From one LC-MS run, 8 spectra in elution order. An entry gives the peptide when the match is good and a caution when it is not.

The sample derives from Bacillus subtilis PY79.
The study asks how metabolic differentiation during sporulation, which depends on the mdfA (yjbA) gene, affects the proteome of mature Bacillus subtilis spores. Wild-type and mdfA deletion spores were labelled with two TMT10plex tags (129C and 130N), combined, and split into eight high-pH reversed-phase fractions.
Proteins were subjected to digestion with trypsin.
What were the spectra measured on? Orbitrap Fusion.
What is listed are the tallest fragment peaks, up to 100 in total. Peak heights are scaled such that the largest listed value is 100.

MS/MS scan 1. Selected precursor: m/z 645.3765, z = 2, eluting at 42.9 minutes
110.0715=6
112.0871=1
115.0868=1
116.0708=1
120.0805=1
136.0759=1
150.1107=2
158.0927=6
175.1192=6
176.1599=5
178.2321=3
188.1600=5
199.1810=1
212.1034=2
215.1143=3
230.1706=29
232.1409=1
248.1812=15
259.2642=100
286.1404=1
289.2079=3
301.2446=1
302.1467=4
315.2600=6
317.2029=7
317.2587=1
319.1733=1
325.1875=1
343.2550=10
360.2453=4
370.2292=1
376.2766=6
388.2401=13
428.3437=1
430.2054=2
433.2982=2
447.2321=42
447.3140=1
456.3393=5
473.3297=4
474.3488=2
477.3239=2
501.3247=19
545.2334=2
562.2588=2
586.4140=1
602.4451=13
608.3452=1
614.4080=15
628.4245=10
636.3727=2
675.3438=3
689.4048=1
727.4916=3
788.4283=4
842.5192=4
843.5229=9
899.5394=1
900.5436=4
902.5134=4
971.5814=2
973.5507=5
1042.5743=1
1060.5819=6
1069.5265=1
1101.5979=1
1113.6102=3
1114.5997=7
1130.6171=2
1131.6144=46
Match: (tmt)-SAIIIDGASGR with an M+1 precursor
Assignment confidence: 0.99
Intensity explained: 41% | Cleavages seen: 10 of 10 | Protein match: D-alanyl-D-alanine carboxypeptidase DacB (dacB, P35150) | Position in protein: 35-45
Marked peaks:
- 112.0871: imm R-NH3
- 158.0927: y1-NH3
- 175.1192: y1
- 215.1143: y2-NH3
- 230.1706: intact tag
- 232.1409: y2
- 286.1404: int IDG
- 289.2079: a1
- 302.1467: y3-NH3
- 317.2029: b1
- 319.1733: y3
- 360.2453: a2
- 370.2292: b2-H2O
- 388.2401: b2
- 430.2054: y5-NH3
- 447.2321: y5
- 473.3297: a3
- 501.3247: b3
- 545.2334: y6-NH3
- 562.2588: y6
- 586.4140: a4
- 614.4080: b4
- 675.3438: y7
- 727.4916: b5
- 788.4283: y8
- 842.5192: b6
- 843.5229: b6+i
- 899.5394: b7
- 900.5436: b7+i

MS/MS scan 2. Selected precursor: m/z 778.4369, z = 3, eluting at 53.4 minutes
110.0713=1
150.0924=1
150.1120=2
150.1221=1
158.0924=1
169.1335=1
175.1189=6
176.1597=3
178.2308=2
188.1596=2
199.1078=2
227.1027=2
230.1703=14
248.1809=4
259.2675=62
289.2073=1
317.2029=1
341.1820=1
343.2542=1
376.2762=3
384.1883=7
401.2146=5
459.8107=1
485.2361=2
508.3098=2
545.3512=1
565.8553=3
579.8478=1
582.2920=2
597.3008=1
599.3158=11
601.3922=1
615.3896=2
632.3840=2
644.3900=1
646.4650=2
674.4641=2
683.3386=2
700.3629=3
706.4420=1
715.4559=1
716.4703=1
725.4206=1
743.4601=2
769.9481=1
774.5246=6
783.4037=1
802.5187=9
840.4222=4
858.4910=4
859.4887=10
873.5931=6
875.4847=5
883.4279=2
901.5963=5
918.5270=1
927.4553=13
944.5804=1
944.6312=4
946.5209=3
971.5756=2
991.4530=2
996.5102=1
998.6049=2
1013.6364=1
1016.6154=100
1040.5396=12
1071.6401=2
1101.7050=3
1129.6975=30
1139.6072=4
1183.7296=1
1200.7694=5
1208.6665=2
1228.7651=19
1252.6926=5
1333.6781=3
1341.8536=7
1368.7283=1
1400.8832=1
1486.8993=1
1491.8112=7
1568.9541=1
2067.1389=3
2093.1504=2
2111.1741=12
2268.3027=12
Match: (tmt)-SK(tmt)QVDLVLSGM(ox)TPTPER with an M+1 precursor
Assignment confidence: 0.99
Intensity explained: 62% | Cleavages seen: 13 of 16 | Protein match: Arginine-binding extracellular protein ArtP (artP, P54535) | Position in protein: 88-104
Marked peaks:
- 158.0924: y1-NH3
- 175.1189: y1
- 199.1078: int TP
- 227.1027: int PE
- 230.1703: intact tag
- 289.2073: a1
- 317.2029: b1
- 384.1883: y3-NH3
- 401.2146: y3
- 485.2361: y4-NH3
- 582.2920: y5-NH3
- 599.3158: y5
- 646.4650: a2
- 674.4641: b2
- 683.3386: y6-NH3
- 700.3629: y6
- 743.4601: b10²⁺
- 774.5246: a3
- 783.4037: y7-CH4SO
- 802.5187: b3
- 840.4222: y8-CH4SO
- 858.4910: b12-H2O²⁺
- 873.5931: a4
- 901.5963: b4
- 927.4553: y9-CH4SO
- 991.4530: y9
- 998.6049: b5-H2O
- 1016.6154: b5
- 1040.5396: y10-CH4SO
- 1101.7050: a6
- 1129.6975: b6
- 1139.6072: y11-CH4SO
- 1200.7694: a7
- 1228.7651: b7
- 1252.6926: y12-CH4SO
- 1341.8536: b8

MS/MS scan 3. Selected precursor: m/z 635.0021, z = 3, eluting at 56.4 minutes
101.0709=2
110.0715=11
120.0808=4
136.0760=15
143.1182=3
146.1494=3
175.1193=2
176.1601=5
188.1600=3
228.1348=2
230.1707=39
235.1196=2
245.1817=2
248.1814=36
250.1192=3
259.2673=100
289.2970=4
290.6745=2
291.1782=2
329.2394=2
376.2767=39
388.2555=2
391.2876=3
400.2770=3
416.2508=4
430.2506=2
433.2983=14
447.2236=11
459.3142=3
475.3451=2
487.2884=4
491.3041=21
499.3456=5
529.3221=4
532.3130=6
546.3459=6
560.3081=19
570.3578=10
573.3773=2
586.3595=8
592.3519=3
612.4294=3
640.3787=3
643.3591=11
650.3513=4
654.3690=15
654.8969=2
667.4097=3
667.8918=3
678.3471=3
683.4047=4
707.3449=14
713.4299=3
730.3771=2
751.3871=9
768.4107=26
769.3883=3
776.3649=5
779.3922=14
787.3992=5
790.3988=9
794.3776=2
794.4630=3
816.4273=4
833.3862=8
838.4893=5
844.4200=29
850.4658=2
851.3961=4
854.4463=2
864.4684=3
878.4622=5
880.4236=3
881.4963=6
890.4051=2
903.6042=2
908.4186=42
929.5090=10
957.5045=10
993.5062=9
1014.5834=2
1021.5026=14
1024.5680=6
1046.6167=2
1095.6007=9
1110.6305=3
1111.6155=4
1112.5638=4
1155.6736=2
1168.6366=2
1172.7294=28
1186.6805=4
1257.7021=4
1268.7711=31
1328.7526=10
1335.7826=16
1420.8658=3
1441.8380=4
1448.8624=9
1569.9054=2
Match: (tmt)-GC(cam)LM(ox)SGGLINYDK(tmt) with an M+1 precursor
Assignment confidence: 0.99
Intensity explained: 42% | Cleavages seen: 11 of 12 | Protein match: Ribosome biogenesis GTPase A (rbgA, O31743) | Position in protein: 246-258
Marked peaks:
- 136.0760: imm Y
- 228.1348: int GGL
- 230.1707: intact tag
- 376.2767: y1
- 447.2236: b2
- 491.3041: y2
- 532.3130: a3
- 560.3081: b3
- 654.3690: y3
- 707.3449: b4
- 730.3771: b5-CH4SO
- 751.3871: y4-NH3
- 768.4107: y4
- 776.3649: b5-H2O
- 787.3992: b6-CH4SO
- 794.3776: b5
- 833.3862: b6-H2O
- 844.4200: b7-CH4SO
- 851.3961: b6
- 864.4684: y5-NH3
- 880.4236: a7
- 881.4963: y5
- 890.4051: b7-H2O
- 908.4186: b7
- 957.5045: b8-CH4SO
- 993.5062: a8
- 1021.5026: b8

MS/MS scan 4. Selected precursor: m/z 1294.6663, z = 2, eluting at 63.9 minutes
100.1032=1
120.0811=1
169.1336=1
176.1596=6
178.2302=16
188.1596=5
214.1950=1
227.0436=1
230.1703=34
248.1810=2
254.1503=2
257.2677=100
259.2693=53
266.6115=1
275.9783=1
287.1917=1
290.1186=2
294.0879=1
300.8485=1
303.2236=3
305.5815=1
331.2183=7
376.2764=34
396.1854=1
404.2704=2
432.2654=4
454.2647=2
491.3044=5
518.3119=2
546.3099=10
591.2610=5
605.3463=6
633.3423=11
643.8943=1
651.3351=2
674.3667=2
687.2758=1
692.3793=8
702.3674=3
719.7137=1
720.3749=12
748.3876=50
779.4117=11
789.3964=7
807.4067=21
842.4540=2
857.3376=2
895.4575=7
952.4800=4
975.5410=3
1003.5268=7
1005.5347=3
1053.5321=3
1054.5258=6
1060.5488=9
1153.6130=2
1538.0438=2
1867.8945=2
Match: (tmt)-TTNSSSPVGLSSSVTGFPC(cam)DK(tmt) with an M+2 precursor
Assignment confidence: 0.99
Intensity explained: 54% | Cleavages seen: 15 of 20 | Protein match: Extracellular metalloprotease (mpr, P39790) | Position in protein: 216-236
Marked peaks:
- 120.0811: imm F
- 230.1703: intact tag
- 254.1503: int PVG
- 303.2236: a1
- 331.2183: b1
- 376.2764: y1
- 404.2704: a2
- 432.2654: b2
- 454.2647: int PVGLS
- 491.3044: y2
- 518.3119: a3
- 546.3099: b3
- 605.3463: a4
- 633.3423: b4
- 651.3351: y3
- 692.3793: a5
- 702.3674: b5-H2O
- 720.3749: b5
- 748.3876: y4
- 779.4117: a6
- 789.3964: b6-H2O
- 807.4067: b6
- 895.4575: y5
- 952.4800: y6
- 1003.5268: b8
- 1053.5321: y7
- 1060.5488: b9

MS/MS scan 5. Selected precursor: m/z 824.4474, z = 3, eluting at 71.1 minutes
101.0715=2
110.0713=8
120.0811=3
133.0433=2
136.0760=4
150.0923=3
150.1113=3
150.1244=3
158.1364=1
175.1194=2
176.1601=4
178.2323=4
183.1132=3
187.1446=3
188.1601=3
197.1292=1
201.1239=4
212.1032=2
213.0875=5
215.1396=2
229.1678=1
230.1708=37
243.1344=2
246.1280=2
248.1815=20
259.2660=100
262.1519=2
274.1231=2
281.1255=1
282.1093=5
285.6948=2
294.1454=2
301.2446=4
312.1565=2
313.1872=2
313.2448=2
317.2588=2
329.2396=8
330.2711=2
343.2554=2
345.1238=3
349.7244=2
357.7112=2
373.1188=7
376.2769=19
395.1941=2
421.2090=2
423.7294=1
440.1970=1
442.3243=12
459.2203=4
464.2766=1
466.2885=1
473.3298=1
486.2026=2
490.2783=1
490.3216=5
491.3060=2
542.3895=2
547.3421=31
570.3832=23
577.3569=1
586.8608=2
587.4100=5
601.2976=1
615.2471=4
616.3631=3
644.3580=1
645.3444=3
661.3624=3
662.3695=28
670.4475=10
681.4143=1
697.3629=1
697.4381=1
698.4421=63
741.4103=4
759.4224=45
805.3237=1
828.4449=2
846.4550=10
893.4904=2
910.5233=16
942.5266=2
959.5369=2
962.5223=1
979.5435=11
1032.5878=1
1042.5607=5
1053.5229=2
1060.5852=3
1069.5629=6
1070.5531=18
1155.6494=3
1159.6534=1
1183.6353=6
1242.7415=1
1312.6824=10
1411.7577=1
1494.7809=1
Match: (tmt)-VLQQPN(deam)C(cam)LEVTISPN(deam)GNK(tmt)
Assignment confidence: 0.99
Intensity explained: 62% | Cleavages seen: 16 of 17 | Protein match: Spore coat protein E (cotE, P14016) | Position in protein: 107-124
Marked peaks:
- 101.0715: imm Q
- 133.0433: imm C(cam)
- 183.1132: int VT-H2O
- 187.1446: int TI-CO
- 197.1292: int TI-H2O
- 201.1239: int VT
- 213.0875: int PN(deam)
- 215.1396: int TI
- 230.1708: intact tag
- 243.1344: int LE
- 246.1280: int C(cam)L-CO
- 274.1231: int C(cam)L
- 301.2446: a1
- 329.2396: b1
- 373.1188: int PN(deam)C(cam)
- 376.2769: y1
- 423.7294: y6²⁺
- 442.3243: b2
- 486.2026: int PN(deam)C(cam)L
- 490.3216: y2
- 542.3895: a3
- 547.3421: y3
- 570.3832: b3
- 615.2471: int PN(deam)C(cam)LE
- 644.3580: y4-H2O
- 645.3444: y4-NH3
- 662.3695: y4
- 670.4475: a4
- 681.4143: b4-NH3
- 698.4421: b4
- 759.4224: y5
- 828.4449: y6-H2O
- 846.4550: y6
- 893.4904: b6-NH3
- 910.5233: b6
- 959.5369: y7
- 1042.5607: a7
- 1053.5229: b7-NH3
- 1060.5852: y8
- 1070.5531: b7
- 1155.6494: a8
- 1159.6534: y9
- 1183.6353: b8
- 1312.6824: b9
- 1411.7577: b10
- 1494.7809: b11-H2O

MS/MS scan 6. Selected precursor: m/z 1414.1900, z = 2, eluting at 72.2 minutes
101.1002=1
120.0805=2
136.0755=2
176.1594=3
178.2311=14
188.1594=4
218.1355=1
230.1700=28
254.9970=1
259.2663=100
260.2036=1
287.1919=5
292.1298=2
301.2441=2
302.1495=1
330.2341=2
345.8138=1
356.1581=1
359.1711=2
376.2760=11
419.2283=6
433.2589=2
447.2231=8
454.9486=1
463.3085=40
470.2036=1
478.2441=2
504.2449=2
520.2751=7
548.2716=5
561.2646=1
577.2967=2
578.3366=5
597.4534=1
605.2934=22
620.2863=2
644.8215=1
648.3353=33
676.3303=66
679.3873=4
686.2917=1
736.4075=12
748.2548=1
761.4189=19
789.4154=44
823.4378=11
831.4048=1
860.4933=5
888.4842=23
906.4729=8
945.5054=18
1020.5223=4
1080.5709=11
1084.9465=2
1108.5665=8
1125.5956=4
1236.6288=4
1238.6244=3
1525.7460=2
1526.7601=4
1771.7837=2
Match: (tmt)-GC(cam)TGAIVGYQPFGGFNM(ox)SGTDSK(tmt) with an M+2 precursor
Assignment confidence: 0.95
Intensity explained: 73% | Cleavages seen: 16 of 22 | Protein match: 1-pyrroline-5-carboxylate dehydrogenase (rocA, P39634) | Position in protein: 473-495
Marked peaks:
- 120.0805: imm F
- 136.0755: imm Y
- 230.1700: intact tag
- 287.1919: b1
- 292.1298: int YQ
- 302.1495: int PFG
- 359.1711: int PFGG
- 376.2760: y1
- 419.2283: a2
- 447.2231: b2
- 463.3085: y2
- 520.2751: a3
- 548.2716: b3
- 577.2967: a4
- 578.3366: y3
- 605.2934: b4
- 620.2863: int PFGGFN
- 648.3353: a5
- 676.3303: b5
- 679.3873: y4
- 736.4075: y5
- 761.4189: a6
- 789.4154: b6
- 823.4378: y6
- 860.4933: a7
- 888.4842: b7
- 906.4729: y7-CH4SO
- 945.5054: b8
- 1020.5223: y8-CH4SO
- 1080.5709: a9
- 1108.5665: b9
- 1236.6288: b10
- 1525.7460: y13-CH4SO
- 1526.7601: y13-CH4SO+i

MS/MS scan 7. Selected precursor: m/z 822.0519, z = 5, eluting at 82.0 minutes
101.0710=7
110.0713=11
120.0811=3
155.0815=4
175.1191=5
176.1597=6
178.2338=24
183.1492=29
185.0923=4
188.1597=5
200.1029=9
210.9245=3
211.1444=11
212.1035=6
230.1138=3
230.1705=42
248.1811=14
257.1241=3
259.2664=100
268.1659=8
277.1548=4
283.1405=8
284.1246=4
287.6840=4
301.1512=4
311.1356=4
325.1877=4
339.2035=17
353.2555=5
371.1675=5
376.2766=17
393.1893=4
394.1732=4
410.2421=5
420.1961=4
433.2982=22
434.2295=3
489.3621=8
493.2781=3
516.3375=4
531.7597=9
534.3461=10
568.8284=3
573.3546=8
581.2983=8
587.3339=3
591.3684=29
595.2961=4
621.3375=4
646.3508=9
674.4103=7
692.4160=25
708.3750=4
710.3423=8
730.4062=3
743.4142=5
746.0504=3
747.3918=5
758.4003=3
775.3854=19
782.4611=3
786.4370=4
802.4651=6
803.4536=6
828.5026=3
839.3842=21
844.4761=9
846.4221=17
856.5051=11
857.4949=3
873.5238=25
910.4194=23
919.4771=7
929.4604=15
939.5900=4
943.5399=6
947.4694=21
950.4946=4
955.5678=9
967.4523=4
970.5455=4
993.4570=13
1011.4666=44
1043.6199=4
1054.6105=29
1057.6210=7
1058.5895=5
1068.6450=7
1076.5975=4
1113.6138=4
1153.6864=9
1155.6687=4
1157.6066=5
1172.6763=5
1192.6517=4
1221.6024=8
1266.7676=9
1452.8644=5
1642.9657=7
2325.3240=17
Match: (tmt)-M(ox)GFEEATPIQAQTIPLGLSNK(tmt)DVIGQAQTGTGK(tmt) with an M+2 precursor
Assignment confidence: 0.75
Next best: (tmt)-M(ox)GFEEATPIQAQTIPLGLSN(deam)K(tmt)DVIGQAQTGTGK(tmt) with an M+1 precursor, 0.05; (tmt)-M(ox)GFEEATPIQAQ(deam)TIPLGLSNK(tmt)DVIGQAQTGTGK(tmt) with an M+1 precursor, 0.05; something else, 0.15
Protein match: DEAD-box ATP-dependent RNA helicase CshA (cshA, P96614) | Position in protein: 21-53
Marked peaks for the leading candidate:
- 101.0710: imm Q
- 120.0811: imm F
- 230.1705: intact tag
- 257.1241: int GQA
- 268.1659: int PLG
- 283.1405: int AQT-H2O
- 301.1512: int AQT
- 339.2035: int PIQ
- 376.2766: y1
- 410.2421: int PIQA
- 433.2982: y2
- 434.2295: b2
- 516.3375: y3-H2O
- 534.3461: y3
- 573.3546: y4-H2O
- 581.2983: b3
- 587.3339: int NK(tmt)D
- 591.3684: y4
- 674.4103: y5-H2O
- 692.4160: y5
- 710.3423: b4
- 775.3854: b5-CH4SO
- 802.4651: y6-H2O
- 803.4536: y6-NH3
- 839.3842: b5
- 846.4221: b6-CH4SO
- 910.4194: b6
- 947.4694: b7-CH4SO
- 993.4570: b7-H2O
- 1011.4666: b7
- 1058.5895: y9-H2O
- 1076.5975: y9
- 1157.6066: b9-CH4SO
- 1221.6024: b9
- 2325.3240: y19-NH3

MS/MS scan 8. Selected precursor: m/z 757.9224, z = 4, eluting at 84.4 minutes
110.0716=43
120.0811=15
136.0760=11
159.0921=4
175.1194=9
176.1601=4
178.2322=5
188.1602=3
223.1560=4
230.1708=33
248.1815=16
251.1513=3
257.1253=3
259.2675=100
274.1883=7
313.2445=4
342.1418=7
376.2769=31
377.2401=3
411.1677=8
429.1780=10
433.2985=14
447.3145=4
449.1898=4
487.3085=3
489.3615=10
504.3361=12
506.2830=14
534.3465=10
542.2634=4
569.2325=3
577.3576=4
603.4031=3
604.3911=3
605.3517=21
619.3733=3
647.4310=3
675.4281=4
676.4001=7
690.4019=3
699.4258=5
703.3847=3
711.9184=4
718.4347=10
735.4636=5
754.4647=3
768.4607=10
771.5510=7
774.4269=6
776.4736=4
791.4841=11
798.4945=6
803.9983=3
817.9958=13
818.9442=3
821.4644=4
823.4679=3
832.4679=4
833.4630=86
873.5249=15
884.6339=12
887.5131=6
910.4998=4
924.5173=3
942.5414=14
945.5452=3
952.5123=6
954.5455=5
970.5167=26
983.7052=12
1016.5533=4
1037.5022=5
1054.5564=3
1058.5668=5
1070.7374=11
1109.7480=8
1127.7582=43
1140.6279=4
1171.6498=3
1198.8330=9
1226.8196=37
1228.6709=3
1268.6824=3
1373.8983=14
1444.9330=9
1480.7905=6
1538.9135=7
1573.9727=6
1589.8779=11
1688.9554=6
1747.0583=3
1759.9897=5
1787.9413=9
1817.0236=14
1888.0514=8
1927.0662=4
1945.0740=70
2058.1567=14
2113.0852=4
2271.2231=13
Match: (tmt)-FEVIDHIGAGAVSEK(tmt)ELGPFQAVR with an M+1 precursor
Assignment confidence: 0.99
Intensity explained: 40% | Cleavages seen: 17 of 23 | Protein match: Molybdopterin molybdenumtransferase (moeA, O31703) | Position in protein: 78-101
Marked peaks:
- 110.0716: imm H
- 120.0811: imm F
- 175.1194: y1
- 230.1708: intact tag
- 257.1253: int GAGA
- 274.1883: y2
- 377.2401: b1
- 506.2830: b2
- 577.3576: a3
- 605.3517: b3
- 703.3847: int SEK(tmt)E
- 718.4347: b4
- 774.4269: y7
- 833.4630: b5
- 887.5131: y8
- 952.5123: b6-H2O
- 970.5167: b6
- 1016.5533: y9
- 1140.6279: b8
- 1268.6824: b10
- 1589.8779: y12
- 1688.9554: y13
- 1759.9897: y14
- 1817.0236: y15
- 1888.0514: y16
- 1927.0662: y17-H2O
- 1945.0740: y17
- 2058.1567: y18